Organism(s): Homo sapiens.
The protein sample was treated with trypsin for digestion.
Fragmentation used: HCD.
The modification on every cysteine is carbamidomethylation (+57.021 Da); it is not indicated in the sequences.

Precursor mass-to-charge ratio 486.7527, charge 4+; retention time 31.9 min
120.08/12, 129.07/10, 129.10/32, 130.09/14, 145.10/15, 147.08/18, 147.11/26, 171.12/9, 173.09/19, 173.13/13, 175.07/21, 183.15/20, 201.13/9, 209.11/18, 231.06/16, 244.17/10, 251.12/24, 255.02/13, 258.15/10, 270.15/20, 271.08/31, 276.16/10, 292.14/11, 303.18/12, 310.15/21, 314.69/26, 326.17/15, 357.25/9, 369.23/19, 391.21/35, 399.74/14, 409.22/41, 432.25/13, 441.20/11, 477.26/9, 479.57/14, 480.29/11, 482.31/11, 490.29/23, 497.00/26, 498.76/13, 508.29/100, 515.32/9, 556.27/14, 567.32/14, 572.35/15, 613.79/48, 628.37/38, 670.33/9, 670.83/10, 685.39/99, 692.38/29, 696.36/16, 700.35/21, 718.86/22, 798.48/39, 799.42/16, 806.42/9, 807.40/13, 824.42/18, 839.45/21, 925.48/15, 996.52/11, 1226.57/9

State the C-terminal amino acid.
Residue: lysine (K).

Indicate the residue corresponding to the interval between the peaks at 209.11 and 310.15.
The difference is 101.04, which corresponds to threonine (T), residue mass 101.05.

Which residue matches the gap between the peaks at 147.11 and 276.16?
The interval measures 129.05 and matches glutamate (E), residue mass 129.04.

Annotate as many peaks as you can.
y1 at 147.11 | y2 at 276.16 | y4 at 567.32 | y5 at 696.36 | y6 at 824.42 | y7 at 925.48 | y8 at 996.52 | y8²⁺ at 498.76 | y9²⁺ at 556.27 | y10 at 1226.57 | y10²⁺ at 613.79 | y11²⁺ at 670.33 | y12²⁺ at 718.86 | y12³⁺ at 479.57 | b2 at 209.11 | b3 at 310.15 | b4 at 409.22 | b5 at 508.29 | b6²⁺ at 303.18 | y1-H2O at 129.10 | y1-NH3 at 130.09 | y2-H2O at 258.15 | y6-H2O at 806.42 | y6-NH3 at 807.40 | b3-H2O at 292.14 | b4-H2O at 391.21 | b5-H2O at 490.29 | a5 at 480.29 | int. AT-CO at 145.10 | int. AT at 173.09 | int. TV-CO at 173.13 | int. TV at 201.13 | int. DD at 231.06 | int. PLD at 326.17 | int. PLDD at 441.20 | y11²⁺ isotope at 670.83

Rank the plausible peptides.
AHTVVPLDDATQEYKEK - 0.99

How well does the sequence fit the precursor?
Theory gives m/z 486.7482; the error is then +9.3 ppm.

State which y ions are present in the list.
y1, y2, y4, y5, y6, y7, y8, y9, y10, y11 and y12.

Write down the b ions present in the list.
b2, b3, b4, b5 and b6.